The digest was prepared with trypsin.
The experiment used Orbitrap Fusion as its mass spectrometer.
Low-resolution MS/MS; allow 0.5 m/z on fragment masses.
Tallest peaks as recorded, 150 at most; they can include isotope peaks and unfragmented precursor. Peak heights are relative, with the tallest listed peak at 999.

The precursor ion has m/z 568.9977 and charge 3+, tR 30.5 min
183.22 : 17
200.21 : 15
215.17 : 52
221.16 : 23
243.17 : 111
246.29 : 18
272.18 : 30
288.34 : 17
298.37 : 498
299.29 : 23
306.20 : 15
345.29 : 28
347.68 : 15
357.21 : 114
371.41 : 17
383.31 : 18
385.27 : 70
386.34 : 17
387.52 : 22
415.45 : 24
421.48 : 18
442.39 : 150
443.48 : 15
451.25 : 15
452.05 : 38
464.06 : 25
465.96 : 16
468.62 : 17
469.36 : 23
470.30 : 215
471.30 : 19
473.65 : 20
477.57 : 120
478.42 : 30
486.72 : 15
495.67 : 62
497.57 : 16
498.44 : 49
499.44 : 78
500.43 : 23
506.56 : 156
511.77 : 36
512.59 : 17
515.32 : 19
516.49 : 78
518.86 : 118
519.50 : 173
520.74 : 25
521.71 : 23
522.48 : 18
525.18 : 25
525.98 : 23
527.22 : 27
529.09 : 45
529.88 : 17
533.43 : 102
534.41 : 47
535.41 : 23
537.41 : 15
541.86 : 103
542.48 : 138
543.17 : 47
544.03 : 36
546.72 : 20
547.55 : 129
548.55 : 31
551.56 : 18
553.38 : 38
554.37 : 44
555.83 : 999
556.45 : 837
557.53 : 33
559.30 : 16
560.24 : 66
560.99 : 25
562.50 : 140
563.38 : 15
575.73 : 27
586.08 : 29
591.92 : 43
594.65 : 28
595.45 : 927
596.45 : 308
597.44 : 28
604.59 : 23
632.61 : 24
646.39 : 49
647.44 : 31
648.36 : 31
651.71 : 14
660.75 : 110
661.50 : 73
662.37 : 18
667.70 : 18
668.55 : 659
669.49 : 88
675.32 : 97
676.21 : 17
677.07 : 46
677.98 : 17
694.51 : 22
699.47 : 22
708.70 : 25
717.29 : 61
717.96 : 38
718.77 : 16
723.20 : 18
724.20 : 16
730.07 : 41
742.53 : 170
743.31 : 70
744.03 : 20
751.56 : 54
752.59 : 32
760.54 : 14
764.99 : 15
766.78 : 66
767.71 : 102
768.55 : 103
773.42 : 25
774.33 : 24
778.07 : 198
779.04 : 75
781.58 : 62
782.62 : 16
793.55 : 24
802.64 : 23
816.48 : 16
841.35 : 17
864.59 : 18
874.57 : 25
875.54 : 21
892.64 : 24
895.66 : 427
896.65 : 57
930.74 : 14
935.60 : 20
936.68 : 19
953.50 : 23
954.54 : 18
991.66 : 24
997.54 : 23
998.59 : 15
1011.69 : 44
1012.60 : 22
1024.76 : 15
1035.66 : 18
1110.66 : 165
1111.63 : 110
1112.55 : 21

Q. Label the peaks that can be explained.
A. 272.18 -> y2 +PR | 385.27 -> y3 +I | 498.44 -> y4 +I | 595.45 -> y5 +P | 298.37 -> y5^2 | 694.51 -> y6 +V | 751.56 -> y7 +G | 767.71 -> y13^2 | 357.21 -> b6^2 | 477.57 -> b8^2 +QL | 506.56 -> b9^2 +G | 1110.66 -> b10 +V | 555.83 -> b10^2 | 660.75 -> b12^2 +PI | 386.34 -> y3 iso1 | 596.45 -> y5 iso1 | 752.59 -> y7 iso1 | 1111.63 -> b10 iso1

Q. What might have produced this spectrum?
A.
1. VAHELYQLGVPIIPR: very strong, 99%

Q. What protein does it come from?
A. Serine acetyltransferase (B2M23_19500, A0AAC9QXW5), residues 161 to 175 (not unique: other genes encoding it, 1).

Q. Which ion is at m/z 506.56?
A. That peak, m/z 506.56, is b9^2: the first 9 residues (VAHELYQLG), charge 2+.